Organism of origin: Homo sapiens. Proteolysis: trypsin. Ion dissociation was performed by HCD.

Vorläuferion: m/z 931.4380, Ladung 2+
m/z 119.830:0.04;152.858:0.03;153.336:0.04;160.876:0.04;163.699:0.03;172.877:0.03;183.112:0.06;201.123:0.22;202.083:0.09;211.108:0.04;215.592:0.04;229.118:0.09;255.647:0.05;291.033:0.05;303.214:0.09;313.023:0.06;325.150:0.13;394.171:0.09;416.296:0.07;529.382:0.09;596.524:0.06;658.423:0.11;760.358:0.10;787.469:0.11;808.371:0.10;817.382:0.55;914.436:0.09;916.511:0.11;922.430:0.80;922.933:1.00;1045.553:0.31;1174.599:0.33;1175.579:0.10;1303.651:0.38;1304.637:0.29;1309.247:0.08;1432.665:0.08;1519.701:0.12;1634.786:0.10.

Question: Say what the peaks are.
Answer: 303.214 is y2 +RK, 416.296 is y3 +L, 529.382 is y4 +L, 658.423 is y5 +E, 787.469 is y6 +E, 916.511 is y7 +E, 1045.553 is y8 +E, 1174.599 is y9 +E, 1303.651 is y10 +E, 1432.665 is y11 +Q(+0.98), 1519.701 is y12 +S, 760.358 is y12 2+, 817.382 is y13 2+ +N, 229.118 is b2 +EV, 808.371 is y13-H2O 2+, 211.108 is b2-H2O, 325.150 is b3-H2O, 201.123 is a2, 922.430 is precursor-H2O 2+, 922.933 is precursor-NH3 2+, 202.083 is int NS

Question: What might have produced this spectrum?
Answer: EVNSQ(+0.98)EEEEEELLRK, probability 99%

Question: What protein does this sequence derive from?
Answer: BRCA1-A complex subunit RAP80 (UIMC1, Q96RL1), residues 98 to 112.

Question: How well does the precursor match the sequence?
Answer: Calculated m/z: 931.4367; error: +1.4 ppm.

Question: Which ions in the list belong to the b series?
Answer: b2.

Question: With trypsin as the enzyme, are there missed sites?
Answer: Yes, 1; the enzyme did not cut after R14.